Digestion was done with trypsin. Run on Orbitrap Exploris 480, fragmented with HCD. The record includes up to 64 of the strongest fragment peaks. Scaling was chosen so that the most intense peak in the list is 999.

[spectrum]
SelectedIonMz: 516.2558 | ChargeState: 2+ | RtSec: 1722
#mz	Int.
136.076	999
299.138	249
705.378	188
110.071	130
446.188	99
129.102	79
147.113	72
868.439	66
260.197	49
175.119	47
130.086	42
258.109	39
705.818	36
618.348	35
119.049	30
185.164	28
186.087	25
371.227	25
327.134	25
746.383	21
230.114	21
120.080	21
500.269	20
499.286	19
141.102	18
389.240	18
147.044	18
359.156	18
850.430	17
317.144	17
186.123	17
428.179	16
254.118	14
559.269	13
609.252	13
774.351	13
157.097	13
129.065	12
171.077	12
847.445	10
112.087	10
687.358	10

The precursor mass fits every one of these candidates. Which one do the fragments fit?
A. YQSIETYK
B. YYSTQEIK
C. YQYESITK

B, namely YYSTQEIK.

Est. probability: 99%
Labelled peaks: 129.102 y1-H2O; 130.086 y1-NH3; 136.076 Y immonium; 147.113 y1; 230.114 TQ internal; 258.109 QE internal; 260.197 y2; 299.138 a2; 317.144 STQ internal; 327.134 b2; 359.156 TQE internal; 371.227 y3-H2O; 389.240 y3; 446.188 STQE internal; 499.286 y4-H2O; 500.269 y4-NH3; 618.348 y5; 705.378 y6; 850.430 y7-H2O; 868.439 y7